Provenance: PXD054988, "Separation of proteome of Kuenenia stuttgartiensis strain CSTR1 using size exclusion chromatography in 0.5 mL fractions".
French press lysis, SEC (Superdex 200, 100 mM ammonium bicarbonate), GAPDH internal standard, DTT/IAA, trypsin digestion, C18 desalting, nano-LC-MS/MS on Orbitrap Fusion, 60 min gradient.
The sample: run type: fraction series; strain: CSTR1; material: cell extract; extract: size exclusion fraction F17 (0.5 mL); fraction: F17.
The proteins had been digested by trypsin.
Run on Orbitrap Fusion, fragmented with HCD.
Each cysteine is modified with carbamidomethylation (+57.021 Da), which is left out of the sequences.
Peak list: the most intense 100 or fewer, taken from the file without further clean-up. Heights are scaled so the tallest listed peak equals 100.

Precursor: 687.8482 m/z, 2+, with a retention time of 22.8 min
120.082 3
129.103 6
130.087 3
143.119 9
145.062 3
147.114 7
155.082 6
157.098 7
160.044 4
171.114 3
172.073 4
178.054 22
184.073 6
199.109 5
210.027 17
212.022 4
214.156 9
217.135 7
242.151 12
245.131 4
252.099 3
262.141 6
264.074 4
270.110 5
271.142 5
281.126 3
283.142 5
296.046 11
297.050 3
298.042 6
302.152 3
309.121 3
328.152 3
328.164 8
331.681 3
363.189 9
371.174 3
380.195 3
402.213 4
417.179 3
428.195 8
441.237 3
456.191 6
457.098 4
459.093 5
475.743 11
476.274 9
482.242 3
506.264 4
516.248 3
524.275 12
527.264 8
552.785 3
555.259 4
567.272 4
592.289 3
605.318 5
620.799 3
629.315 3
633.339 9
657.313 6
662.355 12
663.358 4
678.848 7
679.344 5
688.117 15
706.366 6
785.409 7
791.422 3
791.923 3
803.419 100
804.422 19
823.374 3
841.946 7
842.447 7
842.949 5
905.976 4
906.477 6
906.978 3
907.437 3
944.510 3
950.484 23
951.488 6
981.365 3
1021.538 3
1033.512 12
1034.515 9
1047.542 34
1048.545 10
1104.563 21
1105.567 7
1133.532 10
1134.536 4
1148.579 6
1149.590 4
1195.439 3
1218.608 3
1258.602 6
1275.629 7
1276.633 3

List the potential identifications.
VGNGPFPTELTDK
Confidence: 99%
Could also be: none in contention

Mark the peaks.
y7 (803.419), y9 (1047.542), y8 (950.484), y10 (1104.563), y7 isotope (804.422), y9++ (524.275), y8++ (475.743), y9 isotope (1048.545), y3 (363.189), y4 (476.274), b4 (328.164), y1 (147.114), precursor-H2O++ (678.848), y12 (1275.629), internal PF-CO (217.135), y10 isotope (1105.567), y7-H2O (785.409), b2 (157.098), y6 (706.366), y12-NH3 (1258.602), internal PTELTD (657.313), y8 isotope (951.488), y2 (262.141), a2 (129.103), internal GP (155.082), internal PT (199.109), b3 (271.142), y5 (605.318), precursor-H2O++ isotope (679.344), internal PF (245.131), y7++ (402.213), internal GN (172.073), b6-NH3 (555.259), internal PTEL (441.237), y10++ (552.785), Imm-F (120.082), internal GPF (302.152), y1-NH3 (130.087), y12-H2O++ (629.315), y12 isotope (1276.633), internal PTE (328.152), internal PT-CO (171.114), y11 (1218.608)

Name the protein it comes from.
Adenylosuccinate synthetase (purA, Q1PYE7, Kuenenia stuttgartiensis), residues 274 to 286.